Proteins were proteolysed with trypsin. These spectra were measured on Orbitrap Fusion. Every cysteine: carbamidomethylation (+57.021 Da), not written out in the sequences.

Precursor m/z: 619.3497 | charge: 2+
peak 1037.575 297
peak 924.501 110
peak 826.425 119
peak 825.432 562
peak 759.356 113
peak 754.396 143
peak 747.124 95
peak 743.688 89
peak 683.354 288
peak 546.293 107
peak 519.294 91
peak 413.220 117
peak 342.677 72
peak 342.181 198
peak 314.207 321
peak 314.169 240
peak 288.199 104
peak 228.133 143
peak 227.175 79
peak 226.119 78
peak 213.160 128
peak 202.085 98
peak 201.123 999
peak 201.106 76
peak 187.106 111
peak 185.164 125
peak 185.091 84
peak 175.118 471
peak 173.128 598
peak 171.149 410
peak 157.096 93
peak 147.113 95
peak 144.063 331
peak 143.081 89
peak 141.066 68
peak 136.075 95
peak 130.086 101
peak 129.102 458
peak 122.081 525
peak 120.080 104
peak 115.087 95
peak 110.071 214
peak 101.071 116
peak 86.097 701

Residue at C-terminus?
Arginine (R)

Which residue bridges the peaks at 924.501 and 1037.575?
Gap 113.074: leucine or isoleucine (L/I), residue mass 113.084.

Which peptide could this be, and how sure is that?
{"TVLVAAHGNSIR": "90%"}

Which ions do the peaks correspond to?
imm. L/I = 86.097 | imm. H = 110.071 | internal AA-CO = 115.087 | internal AA = 143.081 | a2 = 173.128 | y1 = 175.118 | internal VL-CO = 185.164 | b2 = 201.123 | internal VL = 213.160 | y2 = 288.199 | b3 = 314.207 | y6^2+ = 342.181 | y8^2+ = 413.220 | y10^2+ = 519.294 | y5 = 546.293 | y6 = 683.354 | y7 = 754.396 | y8 = 825.432 | y9 = 924.501 | y10 = 1037.575

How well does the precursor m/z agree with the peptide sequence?
The computed m/z is 619.3542; the error is therefore -7.3 ppm.

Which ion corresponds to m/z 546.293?
The signal at m/z 546.293 is annotated y5: the last 5 residues (GNSIR), charge 1+.